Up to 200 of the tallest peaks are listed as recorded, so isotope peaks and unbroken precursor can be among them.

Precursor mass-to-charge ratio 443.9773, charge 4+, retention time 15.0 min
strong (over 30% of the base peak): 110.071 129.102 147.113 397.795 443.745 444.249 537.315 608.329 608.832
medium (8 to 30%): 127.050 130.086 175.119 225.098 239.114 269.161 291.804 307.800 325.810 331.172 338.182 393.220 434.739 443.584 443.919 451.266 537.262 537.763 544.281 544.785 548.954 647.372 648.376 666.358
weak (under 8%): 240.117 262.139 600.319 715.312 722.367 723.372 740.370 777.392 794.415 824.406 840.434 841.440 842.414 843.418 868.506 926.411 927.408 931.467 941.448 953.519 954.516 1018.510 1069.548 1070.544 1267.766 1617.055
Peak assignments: [(110.071, "imm. H"), (175.119, "y1"), (331.172, "b3"), (338.182, "y2"), (451.266, "y3"), (666.358, "y5"), (777.392, "y6-NH3"), (794.415, "y6"), (824.406, "b8-H2O"), (842.414, "b8"), (843.418, "b8 isotope"), (931.467, "y7"), (1018.510, "y8")]
First choice: RSSLSSHSHQSQIYR, firm
Elemental formula: C73H117N27O25; Calculated mass: 1771.8714 Da; Error: +4.9 ppm; Explained intensity: 16%; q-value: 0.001; From protein: Protein transport protein Sec16A (SEC16A, O15027); Position in protein: 1367-1381; Taxon: Homo sapiens; Neutral mass: 1771.880 Da; Stretches of unproven order: R1-S3, L4-H7, S11-Q12

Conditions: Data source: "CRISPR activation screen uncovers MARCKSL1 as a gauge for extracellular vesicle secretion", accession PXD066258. organism=Homo sapiens. Enzymatic digestion was performed using trypsin. Fragmentation was carried out by HCD.